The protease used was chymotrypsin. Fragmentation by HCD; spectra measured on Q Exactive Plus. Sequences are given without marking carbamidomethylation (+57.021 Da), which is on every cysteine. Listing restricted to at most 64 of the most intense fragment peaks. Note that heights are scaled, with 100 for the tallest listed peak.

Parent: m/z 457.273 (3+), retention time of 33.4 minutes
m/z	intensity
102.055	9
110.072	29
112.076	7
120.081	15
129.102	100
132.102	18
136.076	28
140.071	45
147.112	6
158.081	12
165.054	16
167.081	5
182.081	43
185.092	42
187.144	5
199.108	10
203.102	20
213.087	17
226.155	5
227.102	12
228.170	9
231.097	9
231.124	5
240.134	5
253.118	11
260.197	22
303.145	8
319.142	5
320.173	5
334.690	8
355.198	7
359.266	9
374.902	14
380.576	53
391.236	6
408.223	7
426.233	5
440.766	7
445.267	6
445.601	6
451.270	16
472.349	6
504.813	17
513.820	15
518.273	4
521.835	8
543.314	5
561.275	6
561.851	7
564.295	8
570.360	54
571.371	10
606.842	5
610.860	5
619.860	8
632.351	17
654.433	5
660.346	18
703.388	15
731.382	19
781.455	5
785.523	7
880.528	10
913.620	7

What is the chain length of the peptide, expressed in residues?
It has 12 residues.

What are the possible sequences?
ETPEKANKIVKL
ID confidence: confident, 99%

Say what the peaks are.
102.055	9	a1
110.072	29	none
112.076	7	none
120.081	15	none
129.102	100	none
132.102	18	y1
136.076	28	none
140.071	45	none
147.112	6	none
158.081	12	none
165.054	16	none
167.081	5	none
182.081	43	none
185.092	42	none
187.144	5	none
199.108	10	none
203.102	20	a2
213.087	17	b2-H2O
226.155	5	none
227.102	12	none
228.170	9	none
231.097	9	b2
231.124	5	none
240.134	5	none
253.118	11	none
260.197	22	y2
303.145	8	none
319.142	5	none
320.173	5	none
334.690	8	none
355.198	7	PEK internal
359.266	9	y3
374.902	14	none
380.576	53	y10+++
391.236	6	none
408.223	7	none
426.233	5	PEKA internal
440.766	7	none
445.267	6	none
445.601	6	none
451.270	16	parent-H2O+++
472.349	6	y4
504.813	17	none
513.820	15	none
518.273	4	none
521.835	8	y9++
543.314	5	none
561.275	6	none
561.851	7	y10-NH3++
564.295	8	none
570.360	54	y10++
571.371	10	none
606.842	5	none
610.860	5	none
619.860	8	b11++
632.351	17	none
654.433	5	none
660.346	18	none
703.388	15	none
731.382	19	none
781.455	5	none
785.523	7	y7
880.528	10	none
913.620	7	y8